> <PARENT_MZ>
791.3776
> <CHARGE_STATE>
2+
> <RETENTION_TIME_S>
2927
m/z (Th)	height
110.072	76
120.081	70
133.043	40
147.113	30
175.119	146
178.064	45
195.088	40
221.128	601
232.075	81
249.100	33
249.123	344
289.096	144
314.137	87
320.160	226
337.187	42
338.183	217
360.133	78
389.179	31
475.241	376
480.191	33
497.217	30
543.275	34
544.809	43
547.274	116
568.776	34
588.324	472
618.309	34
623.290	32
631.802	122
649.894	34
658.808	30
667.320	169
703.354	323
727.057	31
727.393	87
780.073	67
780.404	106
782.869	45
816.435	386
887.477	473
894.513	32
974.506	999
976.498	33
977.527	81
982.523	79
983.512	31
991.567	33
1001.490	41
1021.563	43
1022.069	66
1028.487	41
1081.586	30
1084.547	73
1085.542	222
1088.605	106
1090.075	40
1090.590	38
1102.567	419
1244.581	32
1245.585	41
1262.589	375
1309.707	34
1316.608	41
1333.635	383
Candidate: TFAC(+57.02)QSALDIHYR (secure)
Mods: carbamidomethylation on C4; Chemical formula: C69H104N20O21S; Monoisotopic mass: 1580.7406 Da; Mass error: +0.1 ppm; Measured neutral mass: 1580.741 Da; Stretches of unproven order: T1-F2
What each peak is:
m/z 175.119: y1
m/z 338.183: y2
m/z 475.241: y3
m/z 588.324: y4
m/z 703.354: y5
m/z 816.435: y6
m/z 887.477: y7
m/z 974.506: y8
m/z 1102.567: y9
m/z 1262.589: y10
m/z 631.802: y10++
m/z 1333.635: y11
m/z 667.320: y11++
m/z 249.123: b2
m/z 320.160: b3
m/z 480.191: b4
m/z 1244.581: b11
m/z 1084.547: y9-H2O
m/z 1085.542: y9-NH3
m/z 543.275: y9-NH3++
m/z 623.290: y10-NH3++
m/z 1316.608: y11-NH3
m/z 658.808: y11-NH3++
m/z 221.128: a2
m/z 782.869: precursor-NH3++
m/z 232.075: AC(+57.02) internal
m/z 289.096: C(+57.02)Q internal
m/z 360.133: AC(+57.02)Q internal
m/z 110.072: H immonium
m/z 120.081: F immonium
m/z 133.043: C(cam) immonium
m/z 1245.585: b11 isotope

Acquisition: The biological material was derived from Homo sapiens. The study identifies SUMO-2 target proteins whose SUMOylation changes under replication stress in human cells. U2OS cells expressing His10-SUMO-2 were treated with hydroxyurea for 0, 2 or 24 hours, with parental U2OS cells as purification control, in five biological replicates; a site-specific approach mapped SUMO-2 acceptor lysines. Proteins were subjected to digestion with trypsin. Fragment ions were generated by HCD.